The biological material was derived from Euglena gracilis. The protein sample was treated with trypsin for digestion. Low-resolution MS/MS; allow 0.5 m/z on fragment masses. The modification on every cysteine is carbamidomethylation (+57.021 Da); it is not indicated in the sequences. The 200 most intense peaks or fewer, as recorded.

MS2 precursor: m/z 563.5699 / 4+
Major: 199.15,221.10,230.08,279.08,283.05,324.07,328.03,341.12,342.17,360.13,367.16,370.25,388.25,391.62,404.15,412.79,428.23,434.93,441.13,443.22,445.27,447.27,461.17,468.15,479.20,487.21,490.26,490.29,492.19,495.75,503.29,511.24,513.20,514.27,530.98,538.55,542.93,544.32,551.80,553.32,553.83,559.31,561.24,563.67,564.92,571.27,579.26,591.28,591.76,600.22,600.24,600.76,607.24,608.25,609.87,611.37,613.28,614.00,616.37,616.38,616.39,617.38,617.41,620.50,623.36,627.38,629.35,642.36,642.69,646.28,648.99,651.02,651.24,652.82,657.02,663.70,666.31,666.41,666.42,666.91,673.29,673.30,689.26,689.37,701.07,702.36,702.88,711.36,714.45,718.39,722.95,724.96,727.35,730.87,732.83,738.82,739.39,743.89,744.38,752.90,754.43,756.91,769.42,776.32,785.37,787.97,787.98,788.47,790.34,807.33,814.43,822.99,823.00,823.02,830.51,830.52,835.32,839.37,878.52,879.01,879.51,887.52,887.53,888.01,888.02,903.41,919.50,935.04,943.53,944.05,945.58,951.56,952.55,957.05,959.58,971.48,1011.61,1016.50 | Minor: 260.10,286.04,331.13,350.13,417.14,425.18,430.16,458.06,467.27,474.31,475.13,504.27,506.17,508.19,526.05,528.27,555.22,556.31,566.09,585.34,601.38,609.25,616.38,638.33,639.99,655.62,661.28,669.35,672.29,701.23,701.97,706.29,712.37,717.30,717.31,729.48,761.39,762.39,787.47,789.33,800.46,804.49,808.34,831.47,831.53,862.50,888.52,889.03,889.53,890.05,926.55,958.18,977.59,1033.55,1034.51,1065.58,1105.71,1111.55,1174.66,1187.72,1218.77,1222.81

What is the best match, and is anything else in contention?
#1 TFTQEAELLLKFTIIDLKK (highly likely, 90%)

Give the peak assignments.
221.10 a2
350.13 b3
388.25 y3
503.29 y4
504.27 y4 iso1
553.32 y9++
607.24 b5
608.25 b5 iso1
609.87 y10++
616.38 y5
666.41 y11++
722.95 y12++
729.48 y6
787.47 y13++
807.33 b7
808.34 b7 iso1
822.99 y14++
830.51 y7
888.02 y15++
951.56 y16++
977.59 y8
1033.55 b9
1105.71 y9
1218.77 y10